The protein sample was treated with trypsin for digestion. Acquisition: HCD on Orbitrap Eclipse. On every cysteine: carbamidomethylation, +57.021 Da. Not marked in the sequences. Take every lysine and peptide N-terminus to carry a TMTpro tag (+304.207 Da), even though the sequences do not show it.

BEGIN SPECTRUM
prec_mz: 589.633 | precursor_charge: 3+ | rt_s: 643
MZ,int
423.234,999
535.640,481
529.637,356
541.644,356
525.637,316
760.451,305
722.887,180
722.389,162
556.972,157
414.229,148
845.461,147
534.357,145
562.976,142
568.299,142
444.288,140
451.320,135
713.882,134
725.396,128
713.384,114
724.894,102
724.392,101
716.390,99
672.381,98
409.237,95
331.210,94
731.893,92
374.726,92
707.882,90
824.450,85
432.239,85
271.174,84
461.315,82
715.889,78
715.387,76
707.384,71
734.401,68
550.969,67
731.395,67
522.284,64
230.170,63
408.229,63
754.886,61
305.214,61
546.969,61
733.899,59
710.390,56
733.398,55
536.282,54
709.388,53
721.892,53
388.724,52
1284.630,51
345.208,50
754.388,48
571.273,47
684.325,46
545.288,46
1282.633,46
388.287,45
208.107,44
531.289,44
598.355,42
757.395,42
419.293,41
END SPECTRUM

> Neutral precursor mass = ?
From (m/z − 1.00728) × 3 we get 1765.877 Da.

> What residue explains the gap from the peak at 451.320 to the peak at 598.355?
Taking the difference yields 147.035, in agreement with methionine (M) with oxidation, residue mass 147.035.

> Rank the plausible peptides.
RPMSS[Phospho]PEM[Oxidation]K
Reliability: probable, 95%
Alternative assignments: nothing close

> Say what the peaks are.
271.174	b2-NH3²⁺
305.214	cleaved tag
345.208	b3²⁺
388.724	b4²⁺
423.234	b5-H3PO4²⁺
451.320	y1
461.315	b1
534.357	y2-CH4SO
536.282	b7-H3PO4²⁺
556.972	parent-H3PO4³⁺
568.299	parent-CH4SO³⁺
598.355	y2
672.381	b3-NH3
709.388	y3-H2O
760.451	y4-CH4SO
824.450	y4
845.461	b5-H3PO4

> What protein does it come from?
Host cell factor 1 (HCFC1, P51610), residues 2016 to 2024.

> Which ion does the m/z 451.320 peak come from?
The peak at m/z 451.320 belongs to y1, i.e. the last residue (K), charge 1+.

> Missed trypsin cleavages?
No site was missed.

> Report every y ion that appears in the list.
y1, y2 and y4.